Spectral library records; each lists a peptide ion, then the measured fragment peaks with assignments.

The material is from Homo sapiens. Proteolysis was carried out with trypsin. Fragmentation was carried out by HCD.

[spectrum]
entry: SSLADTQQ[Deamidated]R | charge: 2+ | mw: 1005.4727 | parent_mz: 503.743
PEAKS
    mz[147.077]=9 [a(2)]
    mz[157.061]=2 [b(2)-H2O]
    mz[157.134]=5 [int LA-CO]
    mz[158.092]=1 [y(1)-NH3]
    mz[173.093]=2
    mz[173.129]=9 [int SL-CO]
    mz[175.072]=10 [b(2)]
    mz[175.120]=13 [y(1)]
    mz[183.056]=2
    mz[183.113]=2 [int SL-H2O]
    mz[185.072]=1
    mz[185.129]=6 [int LA]
    mz[199.071]=1
    mz[201.124]=2 [int SL]
    mz[234.464]=1
    mz[242.149]=1
    mz[270.145]=26 [b(3)-H2O]
    mz[272.173]=2
    mz[282.143]=1
    mz[287.136]=2 [y(2)-NH3]
    mz[288.155]=8 [b(3)]
    mz[299.062]=3
    mz[300.156]=3 [int LAD]
    mz[304.160]=3 [y(2)]
    mz[344.217]=2
    mz[359.027]=2
    mz[387.186]=2 [int SLAD]
    mz[393.181]=2
    mz[393.684]=3
    mz[394.716]=2
    mz[395.221]=2
    mz[403.197]=3
    mz[409.185]=2
    mz[420.211]=1
    mz[432.220]=6 [y(3)]
    mz[438.232]=3
    mz[461.877]=1
    mz[482.564]=2
    mz[485.727]=2
    mz[493.749]=2
    mz[495.239]=3
    mz[527.259]=2
    mz[533.267]=32 [y(4)]
    mz[536.673]=2
    mz[563.486]=2
    mz[572.267]=2
    mz[581.265]=1
    mz[596.668]=2
    mz[630.286]=3 [y(5)-H2O]
    mz[631.273]=3 [y(5)-NH3]
    mz[634.262]=2
    mz[648.295]=71 [y(5)]
    mz[650.288]=2
    mz[651.367]=6
    mz[701.325]=3 [y(6)-H2O]
    mz[702.310]=2 [y(6)-NH3]
    mz[719.332]=100 [y(6)]
    mz[805.389]=3
    mz[817.338]=2
    mz[832.418]=29 [y(7)]
    mz[834.409]=2
    mz[878.451]=2
    mz[902.444]=2
    mz[919.442]=2 [y(8)]
Chance of being right: 98%